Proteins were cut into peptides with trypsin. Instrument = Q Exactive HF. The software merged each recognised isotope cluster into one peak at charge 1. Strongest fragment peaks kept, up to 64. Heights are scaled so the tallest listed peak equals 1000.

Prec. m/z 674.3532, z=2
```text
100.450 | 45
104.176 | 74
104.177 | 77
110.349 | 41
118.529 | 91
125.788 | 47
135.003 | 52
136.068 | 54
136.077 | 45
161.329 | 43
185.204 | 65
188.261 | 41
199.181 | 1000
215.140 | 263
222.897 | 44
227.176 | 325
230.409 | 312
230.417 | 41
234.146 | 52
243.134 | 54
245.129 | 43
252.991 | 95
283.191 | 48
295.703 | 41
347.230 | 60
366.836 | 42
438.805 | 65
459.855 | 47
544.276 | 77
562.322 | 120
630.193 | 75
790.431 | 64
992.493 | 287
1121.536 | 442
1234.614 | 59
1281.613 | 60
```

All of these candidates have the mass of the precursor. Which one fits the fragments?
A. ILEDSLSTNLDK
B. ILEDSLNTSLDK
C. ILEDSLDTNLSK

C, namely ILEDSLDTNLSK.

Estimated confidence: high
Identified fragments: 199.181 = a2, 215.140 = int LE-CO, 227.176 = b2, 234.146 = y2, 243.134 = int LE, 347.230 = y3, 562.322 = y5, 790.431 = y7, 992.493 = y9, 1121.536 = y10, 1234.614 = y11